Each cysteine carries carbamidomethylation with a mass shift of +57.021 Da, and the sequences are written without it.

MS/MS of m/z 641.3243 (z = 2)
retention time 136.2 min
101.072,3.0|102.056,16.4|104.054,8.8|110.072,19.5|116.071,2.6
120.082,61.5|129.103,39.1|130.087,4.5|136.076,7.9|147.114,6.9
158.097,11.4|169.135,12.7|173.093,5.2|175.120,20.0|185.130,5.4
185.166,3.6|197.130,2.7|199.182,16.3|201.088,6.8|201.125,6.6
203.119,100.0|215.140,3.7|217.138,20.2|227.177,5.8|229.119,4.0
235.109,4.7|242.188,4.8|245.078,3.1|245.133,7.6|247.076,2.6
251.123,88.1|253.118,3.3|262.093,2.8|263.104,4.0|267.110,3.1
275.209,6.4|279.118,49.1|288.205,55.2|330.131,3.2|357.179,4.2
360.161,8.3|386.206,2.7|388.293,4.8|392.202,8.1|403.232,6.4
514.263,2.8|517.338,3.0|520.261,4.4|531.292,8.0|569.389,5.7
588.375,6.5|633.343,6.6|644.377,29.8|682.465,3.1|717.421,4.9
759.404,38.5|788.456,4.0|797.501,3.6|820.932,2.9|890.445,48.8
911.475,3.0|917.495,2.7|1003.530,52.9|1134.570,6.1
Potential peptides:
1. FMLMDLQDLR	almost certain, 99%
Calculated monoisotopic mass: 1280.6257 Da | Mass error: +6.5 ppm | Cleavages seen: 9 of 9 | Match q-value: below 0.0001 | Protein match: Translation initiation factor eIF4G (TIF4631, A0A1D8PI73) | Residues whose order the peaks leave open: none
Fragment matches: y1 at 175.120, y2 at 288.205, y3 at 403.232, y4 at 531.292, y5 at 644.377, y6 at 759.404, y7 at 890.445, y8 at 1003.530, y9 at 1134.570, b2 at 279.118, b3 at 392.202, y3-17 at 386.206, y4-17 at 514.263, a2 at 251.123, int DL-28 at 201.125, int ML-28 at 217.138, int DL at 229.119, int ML at 245.133, int MD at 247.076, int DLQ at 357.179, int LMD at 360.161, imm Q at 101.072, imm M at 104.054, imm F at 120.082

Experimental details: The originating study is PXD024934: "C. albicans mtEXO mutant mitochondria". Biological source: Candida albicans. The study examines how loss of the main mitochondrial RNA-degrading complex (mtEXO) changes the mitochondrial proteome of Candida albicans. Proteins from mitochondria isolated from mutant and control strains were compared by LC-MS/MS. The sample: material: isolated mitochondria; extract: FASP trypsin digest. The digesting enzyme was trypsin. Fragment spectra were generated by HCD and measured on LTQ Orbitrap Elite.